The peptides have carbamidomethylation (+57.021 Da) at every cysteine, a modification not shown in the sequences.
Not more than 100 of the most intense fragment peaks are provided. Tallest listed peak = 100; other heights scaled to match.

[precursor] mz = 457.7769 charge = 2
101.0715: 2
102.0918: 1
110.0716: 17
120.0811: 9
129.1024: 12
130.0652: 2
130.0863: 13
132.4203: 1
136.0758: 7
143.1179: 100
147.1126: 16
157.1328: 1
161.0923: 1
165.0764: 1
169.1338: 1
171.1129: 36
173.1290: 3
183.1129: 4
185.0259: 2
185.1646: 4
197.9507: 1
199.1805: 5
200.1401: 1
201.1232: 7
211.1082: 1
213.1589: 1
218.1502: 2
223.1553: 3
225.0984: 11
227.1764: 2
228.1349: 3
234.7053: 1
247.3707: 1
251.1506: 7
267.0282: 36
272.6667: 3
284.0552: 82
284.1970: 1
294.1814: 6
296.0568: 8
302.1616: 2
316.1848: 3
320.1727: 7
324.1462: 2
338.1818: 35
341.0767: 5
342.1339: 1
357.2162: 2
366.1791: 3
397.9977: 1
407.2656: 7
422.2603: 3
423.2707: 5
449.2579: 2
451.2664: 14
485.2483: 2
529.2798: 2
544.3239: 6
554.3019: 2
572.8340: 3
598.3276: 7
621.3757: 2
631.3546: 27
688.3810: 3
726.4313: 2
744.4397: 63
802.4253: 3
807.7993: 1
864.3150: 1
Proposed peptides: {"AVLSHLFK": 0.99}
PTMs: none; Error: +0.8 ppm; Cleavages seen: 7 of 7; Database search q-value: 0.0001; From protein: Glutathione S-transferase, alpha tandem duplicate 1 isoform X1 (gsta.1, A0AC58H0S2); Location: 225-232; Protein's organism: Danio rerio; Observed mass: 913.539 Da
Fragment annotation: 143.1179 = a2; 744.4397 = y6; 171.1129 = b2; 338.1818 = internal LSH; 631.3546 = y5; 110.0716 = imm. H; 147.1126 = y1; 451.2664 = internal LSHL; 130.0863 = y1-NH3; 129.1024 = y1-H2O; 225.0984 = internal SH; 120.0811 = imm. F; 407.2656 = y3; 201.1232 = internal LS; 251.1506 = internal HL; 320.1727 = internal LSH-H2O; 294.1814 = y2; 544.3239 = y4; 185.1646 = internal VL-CO; 183.1129 = internal LS-H2O; 422.2603 = y7++; 316.1848 = y5++; 223.1553 = internal HL-CO; 173.1290 = internal LS-CO; 272.6667 = y4++; 485.2483 = internal SHLF; 726.4313 = y6-H2O; 621.3757 = b6; 449.2579 = precursor-NH3++; 213.1589 = internal VL; 284.1970 = b3

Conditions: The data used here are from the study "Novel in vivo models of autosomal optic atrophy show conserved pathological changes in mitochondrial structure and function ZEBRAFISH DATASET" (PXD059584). Source species: Danio rerio. Sample conditions: material: larval heads. Protease: trypsin. Spectra were acquired on Q Exactive. These are deconvoluted peaks, so an ion of higher charge, the precursor included, can appear at its 1+ m/z.